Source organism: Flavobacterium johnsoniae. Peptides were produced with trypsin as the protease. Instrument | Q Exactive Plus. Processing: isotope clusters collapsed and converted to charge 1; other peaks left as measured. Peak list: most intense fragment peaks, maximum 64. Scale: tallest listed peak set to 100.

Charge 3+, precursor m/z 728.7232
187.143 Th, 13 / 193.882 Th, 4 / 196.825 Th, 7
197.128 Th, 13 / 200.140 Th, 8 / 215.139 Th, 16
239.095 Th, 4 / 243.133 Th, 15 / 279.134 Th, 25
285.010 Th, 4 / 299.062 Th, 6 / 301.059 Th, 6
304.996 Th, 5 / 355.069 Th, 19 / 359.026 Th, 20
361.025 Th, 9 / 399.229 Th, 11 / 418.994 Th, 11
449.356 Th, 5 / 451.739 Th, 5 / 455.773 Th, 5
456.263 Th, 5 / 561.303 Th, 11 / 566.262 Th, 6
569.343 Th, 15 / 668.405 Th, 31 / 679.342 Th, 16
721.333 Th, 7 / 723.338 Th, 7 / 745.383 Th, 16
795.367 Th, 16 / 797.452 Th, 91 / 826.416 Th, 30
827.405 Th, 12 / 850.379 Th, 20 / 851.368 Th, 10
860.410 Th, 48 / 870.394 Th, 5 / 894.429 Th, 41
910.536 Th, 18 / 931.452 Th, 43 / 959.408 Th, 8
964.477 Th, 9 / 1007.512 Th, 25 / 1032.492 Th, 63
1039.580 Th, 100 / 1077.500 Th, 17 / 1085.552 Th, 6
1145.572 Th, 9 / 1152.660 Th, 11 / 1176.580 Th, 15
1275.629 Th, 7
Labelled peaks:
y6: 745.383
y7 +D: 860.410
y8 +A: 931.452
y9 +T: 1032.492
y10 +I: 1145.572
b3 +RIE[+57.0215]: 456.263
b4 +L: 569.343
b5 +V: 668.405
b6 +E: 797.452
b6^2+: 399.229
b7 +L: 910.536
b7^2+: 455.773
b8 +E: 1039.580
b9 +I: 1152.660
IT-28 internal: 187.143
IT-18 internal: 197.128
IT internal: 215.139
EL internal: 243.133
Likeliest peptide: RIE[+57.0215]LVELEITADNNEQIK
Estimated probability: 55%
Also possible: [+57.0215]-RIELVELEITADNNEQIK, probability 15%
Same sequence; the site is what is uncertain.